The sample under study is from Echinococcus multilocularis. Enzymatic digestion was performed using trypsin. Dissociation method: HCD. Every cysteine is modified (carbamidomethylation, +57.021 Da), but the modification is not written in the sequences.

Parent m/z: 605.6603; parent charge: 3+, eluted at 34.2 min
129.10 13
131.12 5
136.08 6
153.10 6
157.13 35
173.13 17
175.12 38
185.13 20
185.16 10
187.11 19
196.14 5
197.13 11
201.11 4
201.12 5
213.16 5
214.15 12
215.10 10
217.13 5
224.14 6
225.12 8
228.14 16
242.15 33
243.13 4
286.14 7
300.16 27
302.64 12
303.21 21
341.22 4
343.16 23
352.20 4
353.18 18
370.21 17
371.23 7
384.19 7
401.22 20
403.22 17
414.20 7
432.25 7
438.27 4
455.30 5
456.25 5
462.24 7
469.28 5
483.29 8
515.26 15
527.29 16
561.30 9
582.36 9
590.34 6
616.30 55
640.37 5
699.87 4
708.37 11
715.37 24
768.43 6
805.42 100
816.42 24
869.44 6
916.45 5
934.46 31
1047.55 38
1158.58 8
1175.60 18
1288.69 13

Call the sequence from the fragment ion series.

Precursor (3+) at m/z 605.6603: neutral mass 1813.959 Da.

From the C-terminus, the y series, with water plus one proton (19.018) as its origin:
y1 175.12: +156.10 = R
y2 303.21: +128.09 = K
y3 432.25: +129.04 = E
y4 561.30: +129.05 = E
y5 708.37: +147.07 = F
y6 805.42: +97.05 = P
y7 934.46: +129.04 = E
y8 1047.55: +113.09 = L/I
y9 1175.60: +128.05 = Q
y10 1288.69: +113.09 = L/I
Whole peptide (MH+) minus the last y ion: 526.28 = an unassigned stretch

b ladder (N-terminus first), start = proton (1.007):
b2 185.13: +184.12 = a gap, perhaps A + L/I
b3 300.16: +115.03 = D
b5 527.29: +227.13 = a gap, perhaps A + R, or L/I + N, or Q + V
b6 640.37: +113.08 = L/I
b7 768.43: +128.06 = Q

So far the sequence reads [184.12]D[227.13]LQLEPFEEKR, with masses in place of the unread parts. Leu and Ile weigh the same, so both are written L.

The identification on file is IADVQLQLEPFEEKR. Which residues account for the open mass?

184.12: IA, 184.121 by calculation
227.13: VQ, 227.127 by calculation
The whole peptide comes to 1813.957 Da, against 1813.959 measured.

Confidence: 99%
Annotation:
805.42: y6
1047.55: y8
175.12: y1
157.13: a2
242.15: int(QL)
934.46: y7
300.16: b3
343.16: int(DVQ)
303.21: y2
185.13: b2
187.11: int(DV-28)
1175.60: y9
370.21: int(QLQ)
403.22: y6(2+)
527.29: b5
228.14: int(VQ)
1288.69: y10
214.15: int(QL-28)
708.37: y5
215.10: int(DV)
561.30: y4
1158.58: y9-17
483.29: int(QLQL)
225.12: int(LE-18)
414.20: int(ADVQ)
286.14: int(ADV)
432.25: y3
768.43: b7
916.45: y7-18
640.37: b6
456.25: int(DVQL)
469.28: int(VQLQ)
243.13: int(LE)
341.22: int(VQL)
699.87: y11-18(2+)